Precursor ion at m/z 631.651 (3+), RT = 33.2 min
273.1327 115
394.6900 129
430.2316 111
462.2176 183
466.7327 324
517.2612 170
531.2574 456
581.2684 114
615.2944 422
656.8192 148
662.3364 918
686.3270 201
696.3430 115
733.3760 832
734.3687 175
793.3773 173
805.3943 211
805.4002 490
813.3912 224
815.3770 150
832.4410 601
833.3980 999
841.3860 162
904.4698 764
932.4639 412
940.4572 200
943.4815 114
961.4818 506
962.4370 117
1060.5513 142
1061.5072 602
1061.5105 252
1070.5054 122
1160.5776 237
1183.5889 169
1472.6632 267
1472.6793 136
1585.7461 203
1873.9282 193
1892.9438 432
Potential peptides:
- HYKGEAFVEVASLDEAK - secure, 99%
Formula: C85H129N21O28 | Monoisotopic mass: 1891.9316 Da | Matched intensity: 72% | Bond coverage: 8 of 16 | From protein: N-acetyl-gamma-glutamyl-phosphate reductase (argC, B8H555) | Location: 239-255 | Protein's organism: Caulobacter vibrioides | Neutral mass: 1891.931 Da
Peak annotations:
273.1327 115 a2
394.6900 129 ?
430.2316 111 ?
462.2176 183 y4
466.7327 324 b8++
517.2612 170 ?
531.2574 456 b9++
581.2684 114 ?
615.2944 422 b5
656.8192 148 ?
662.3364 918 y6
686.3270 201 b6
696.3430 115 ?
733.3760 832 y7
734.3687 175 ?
793.3773 173 ?
805.3943 211 ?
805.4002 490 a7
813.3912 224 ?
815.3770 150 b7-H2O
832.4410 601 y8
833.3980 999 b7
841.3860 162 ?
904.4698 764 a8
932.4639 412 b8
940.4572 200 ?
943.4815 114 y9-H2O
961.4818 506 y9
962.4370 117 ?
1060.5513 142 y10
1061.5072 602 b9
1061.5105 252 ?
1070.5054 122 ?
1160.5776 237 b10
1183.5889 169 ?
1472.6632 267 ?
1472.6793 136 ?
1585.7461 203 ?
1873.9282 193 ?
1892.9438 432 parent
Further peaks fit a co-eluting peptide: IGADHSPYVIC(cam)ELSGNHNGSLER/4 at m/z 632.05, with 581.27 (b6), 841.39 (b8), 940.46 (b9), 1070.51 (y10), 1183.59 (y11), 1472.66 (y13), 1585.75 (y14)

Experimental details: Organism(s): Caulobacter vibrioides NA1000. Experimental condition: strain: NA1000; material: whole cells. Digestion protease: trypsin. Instrument = timsTOF Pro.